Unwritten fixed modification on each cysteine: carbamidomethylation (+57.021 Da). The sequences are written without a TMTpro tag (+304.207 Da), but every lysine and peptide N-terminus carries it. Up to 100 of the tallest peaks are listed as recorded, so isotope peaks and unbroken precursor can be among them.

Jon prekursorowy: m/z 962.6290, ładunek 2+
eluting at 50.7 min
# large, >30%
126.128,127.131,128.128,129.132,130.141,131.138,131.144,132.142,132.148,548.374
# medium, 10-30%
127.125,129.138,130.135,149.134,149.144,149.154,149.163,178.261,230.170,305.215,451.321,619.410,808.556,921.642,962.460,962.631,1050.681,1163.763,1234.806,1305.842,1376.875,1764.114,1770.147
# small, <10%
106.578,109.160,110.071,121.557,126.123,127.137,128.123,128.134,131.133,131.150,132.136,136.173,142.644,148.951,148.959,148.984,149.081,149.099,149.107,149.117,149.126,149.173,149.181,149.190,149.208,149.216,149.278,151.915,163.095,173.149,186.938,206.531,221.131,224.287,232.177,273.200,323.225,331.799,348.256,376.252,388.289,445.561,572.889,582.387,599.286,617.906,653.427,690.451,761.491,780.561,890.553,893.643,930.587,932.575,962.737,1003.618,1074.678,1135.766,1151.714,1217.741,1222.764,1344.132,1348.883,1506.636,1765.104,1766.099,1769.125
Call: AKLELAAAPK, probability 0.99
Elemental formula: C70[13C]21H157N15[15N]6O22
Precursor mass error: +5.0 ppm
Share of listed intensity explained: 78%
Bonds covered: 9 of 9
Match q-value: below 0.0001
Species: Mus musculus
Residues whose order the peaks leave open: none
Peaks accounted for: 127.131 reporter ion, 132.142 reporter ion, 131.144 reporter ion, 126.128 reporter ion, 131.138 reporter ion, 548.374 y2, 132.148 reporter ion, 128.128 reporter ion, 129.132 reporter ion, 130.141 reporter ion, 130.135 reporter ion, 129.138 reporter ion, 127.125 reporter ion, 1305.842 b7, 962.631 parent++, 1234.806 b6, 1376.875 b8, 1050.681 b4, 619.410 y3, 1163.763 b5, 921.642 b3, 305.215 intact tag, 451.321 y1, 808.556 b2, 348.256 a1, 653.427 b7++, 761.491 y5, 617.906 b6++, 780.561 a2, 128.134 reporter ion, 1135.766 a5, 376.252 b1, 131.133 reporter ion, 132.136 reporter ion, 126.123 reporter ion, 1348.883 a8, 690.451 y4, 1003.618 y7, 582.387 b5++, 128.123 reporter ion, 893.643 a3, 131.150 reporter ion, 127.137 reporter ion

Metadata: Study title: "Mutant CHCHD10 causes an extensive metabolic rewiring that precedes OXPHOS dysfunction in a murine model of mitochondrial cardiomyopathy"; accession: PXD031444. The sample analysed here came from Mus musculus. Experimental condition: material: heart. The peptides come from proteins digested with trypsin. For these measurements the instrument was Orbitrap Fusion Lumos and fragmentation was done by HCD.